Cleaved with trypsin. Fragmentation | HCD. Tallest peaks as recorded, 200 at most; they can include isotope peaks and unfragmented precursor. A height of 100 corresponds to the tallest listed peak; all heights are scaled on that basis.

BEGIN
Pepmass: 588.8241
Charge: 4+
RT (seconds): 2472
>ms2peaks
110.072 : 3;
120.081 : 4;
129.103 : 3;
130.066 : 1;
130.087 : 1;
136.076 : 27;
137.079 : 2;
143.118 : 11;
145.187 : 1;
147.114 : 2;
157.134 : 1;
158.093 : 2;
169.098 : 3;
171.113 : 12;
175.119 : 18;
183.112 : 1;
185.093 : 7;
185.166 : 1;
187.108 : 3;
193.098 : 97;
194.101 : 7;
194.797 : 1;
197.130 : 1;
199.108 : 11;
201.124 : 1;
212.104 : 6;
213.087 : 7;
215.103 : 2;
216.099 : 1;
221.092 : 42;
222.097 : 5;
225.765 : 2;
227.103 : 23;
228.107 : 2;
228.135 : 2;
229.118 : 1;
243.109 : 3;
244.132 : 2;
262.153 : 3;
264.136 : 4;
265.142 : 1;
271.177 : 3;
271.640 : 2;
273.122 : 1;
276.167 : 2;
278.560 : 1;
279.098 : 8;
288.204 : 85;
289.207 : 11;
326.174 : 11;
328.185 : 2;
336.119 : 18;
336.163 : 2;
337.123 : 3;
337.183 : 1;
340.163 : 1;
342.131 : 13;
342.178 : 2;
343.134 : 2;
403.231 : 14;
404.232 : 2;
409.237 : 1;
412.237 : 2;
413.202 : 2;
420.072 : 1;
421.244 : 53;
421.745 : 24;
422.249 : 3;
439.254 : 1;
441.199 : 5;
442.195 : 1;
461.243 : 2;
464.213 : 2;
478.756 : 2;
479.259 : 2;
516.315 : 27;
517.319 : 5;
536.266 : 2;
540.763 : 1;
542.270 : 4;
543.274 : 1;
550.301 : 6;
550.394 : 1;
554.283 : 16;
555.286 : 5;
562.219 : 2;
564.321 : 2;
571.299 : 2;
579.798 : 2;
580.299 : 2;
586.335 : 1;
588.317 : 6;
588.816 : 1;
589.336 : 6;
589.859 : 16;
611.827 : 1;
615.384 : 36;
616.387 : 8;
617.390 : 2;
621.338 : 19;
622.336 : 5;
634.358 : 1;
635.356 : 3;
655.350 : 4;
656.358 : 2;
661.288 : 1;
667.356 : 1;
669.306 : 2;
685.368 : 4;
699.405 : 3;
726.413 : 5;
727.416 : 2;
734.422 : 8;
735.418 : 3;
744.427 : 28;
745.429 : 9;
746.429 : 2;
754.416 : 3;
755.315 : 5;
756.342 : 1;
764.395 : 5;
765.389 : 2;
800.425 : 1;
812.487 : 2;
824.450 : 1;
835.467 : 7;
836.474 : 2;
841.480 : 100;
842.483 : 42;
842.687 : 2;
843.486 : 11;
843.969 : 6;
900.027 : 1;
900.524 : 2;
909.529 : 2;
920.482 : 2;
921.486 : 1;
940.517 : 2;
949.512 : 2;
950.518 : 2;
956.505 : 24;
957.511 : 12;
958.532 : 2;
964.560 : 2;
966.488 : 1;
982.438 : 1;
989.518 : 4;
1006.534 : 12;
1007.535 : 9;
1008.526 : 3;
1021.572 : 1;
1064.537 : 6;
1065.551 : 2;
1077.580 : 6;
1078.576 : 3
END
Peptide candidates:
1. VDPNQIPRPIPNASVVLHETR, probability 0.90
Formula: C103H170N32O31; Theoretical neutral mass: 2351.2710 Da; Precursor error: -1.6 ppm; Matched intensity: 6%; Cleavages seen: 11 of 20; Neutral mass: 2351.267 Da; Stretches of unproven order: V1-D2, P3-Q5, I6-P7, P9-I10, P11-A13, S14-V15, H18-E19
Annotation: 110.07 [immonium H], 158.09 [y1-NH3], 175.12 [y1], 187.11 [a2], 215.10 [b2], 271.64 [y4++], 276.17 [y2], 328.19 [y5++], 542.27 [y4], 543.27 [y4 M+1], 611.83 [y11++], 655.35 [y5], 656.36 [y5 M+1], 754.42 [y6], 764.40 [b7], 835.47 [y7-H2O], 836.47 [y7-H2O M+1], 900.03 [y16++], 900.52 [y16++ M+1], 920.48 [b8], 921.49 [b8 M+1], 940.52 [y8]